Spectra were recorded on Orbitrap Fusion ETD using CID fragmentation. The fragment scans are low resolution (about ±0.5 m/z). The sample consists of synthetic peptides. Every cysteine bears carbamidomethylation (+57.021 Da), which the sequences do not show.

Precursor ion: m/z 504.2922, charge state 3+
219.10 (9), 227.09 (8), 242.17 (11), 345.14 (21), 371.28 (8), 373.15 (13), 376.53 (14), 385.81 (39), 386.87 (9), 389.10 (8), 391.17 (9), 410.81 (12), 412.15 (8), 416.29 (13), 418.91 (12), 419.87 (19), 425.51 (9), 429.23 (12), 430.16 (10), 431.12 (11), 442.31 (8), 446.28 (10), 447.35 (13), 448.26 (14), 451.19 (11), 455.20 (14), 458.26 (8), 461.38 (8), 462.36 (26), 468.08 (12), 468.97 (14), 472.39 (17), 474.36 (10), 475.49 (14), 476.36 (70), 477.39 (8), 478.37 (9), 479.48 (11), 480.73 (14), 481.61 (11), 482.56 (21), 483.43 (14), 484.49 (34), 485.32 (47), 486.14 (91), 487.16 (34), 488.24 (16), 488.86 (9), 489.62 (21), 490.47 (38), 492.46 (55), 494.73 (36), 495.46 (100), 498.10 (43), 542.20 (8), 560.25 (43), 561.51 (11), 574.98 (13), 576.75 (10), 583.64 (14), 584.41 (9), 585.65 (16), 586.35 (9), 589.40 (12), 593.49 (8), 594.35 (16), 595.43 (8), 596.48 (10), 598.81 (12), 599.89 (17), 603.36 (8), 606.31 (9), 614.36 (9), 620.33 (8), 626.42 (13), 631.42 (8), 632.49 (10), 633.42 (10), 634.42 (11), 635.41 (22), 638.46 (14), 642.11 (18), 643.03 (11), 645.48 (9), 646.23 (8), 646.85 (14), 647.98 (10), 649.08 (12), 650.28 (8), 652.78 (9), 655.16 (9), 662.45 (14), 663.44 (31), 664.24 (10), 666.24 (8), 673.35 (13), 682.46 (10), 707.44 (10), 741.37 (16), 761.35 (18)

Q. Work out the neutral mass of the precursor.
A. 1509.855 Da, from (m/z − 1.00728) × 3.

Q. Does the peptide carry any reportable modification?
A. Nope.

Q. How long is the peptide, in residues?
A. The peptide has 15 residues.

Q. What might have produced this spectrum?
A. LKVPESSPIGSAIGR, probability 0.99

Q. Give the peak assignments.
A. 242.17 b2, 345.14 y3, 371.28 b7++, 385.81 y8++, 416.29 y4, 419.87 b8++, 429.23 y9++, 476.36 b9++, 542.20 y6-H2O, 560.25 y6, 635.41 y13++, 673.35 y7, 741.37 b7

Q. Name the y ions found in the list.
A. y3, y4, y6, y7, y8, y9 and y13.